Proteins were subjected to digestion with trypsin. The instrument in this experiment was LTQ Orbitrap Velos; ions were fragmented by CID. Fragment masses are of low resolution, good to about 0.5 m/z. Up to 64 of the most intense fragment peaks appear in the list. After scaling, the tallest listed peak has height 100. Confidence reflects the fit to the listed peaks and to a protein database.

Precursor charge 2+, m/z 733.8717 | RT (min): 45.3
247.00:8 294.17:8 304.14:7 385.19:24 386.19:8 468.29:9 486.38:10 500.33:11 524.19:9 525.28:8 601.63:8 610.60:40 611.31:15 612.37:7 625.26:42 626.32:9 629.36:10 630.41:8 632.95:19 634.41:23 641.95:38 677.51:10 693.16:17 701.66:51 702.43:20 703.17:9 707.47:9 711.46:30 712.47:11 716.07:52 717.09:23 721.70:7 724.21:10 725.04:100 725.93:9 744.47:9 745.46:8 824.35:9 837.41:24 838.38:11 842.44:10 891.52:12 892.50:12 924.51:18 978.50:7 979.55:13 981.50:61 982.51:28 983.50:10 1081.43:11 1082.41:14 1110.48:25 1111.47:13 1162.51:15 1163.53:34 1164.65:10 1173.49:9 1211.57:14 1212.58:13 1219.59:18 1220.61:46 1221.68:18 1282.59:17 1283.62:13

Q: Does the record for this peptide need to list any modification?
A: Negative.

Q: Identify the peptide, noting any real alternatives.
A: IAATEGSVITDDFK
Match confidence: high
Runners-up: none close

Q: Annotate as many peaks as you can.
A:
  725.04 precursor-H2O++
  981.50 y9
  625.26 y5
  641.95 y12++
  982.51 y9 isotope
  1110.48 y10
  837.41 y7
  924.51 y8
  1282.59 y12
  1211.57 y11
  1111.47 y10 isotope
  1283.62 y12 isotope
  1212.58 y11 isotope
  838.38 y7 isotope
  842.44 b9
  677.51 y13++
  486.38 b5
  524.19 y4
  824.35 b9-H2O
  468.29 b5-H2O
  626.32 y5 isotope
  1173.49 b12
  294.17 y2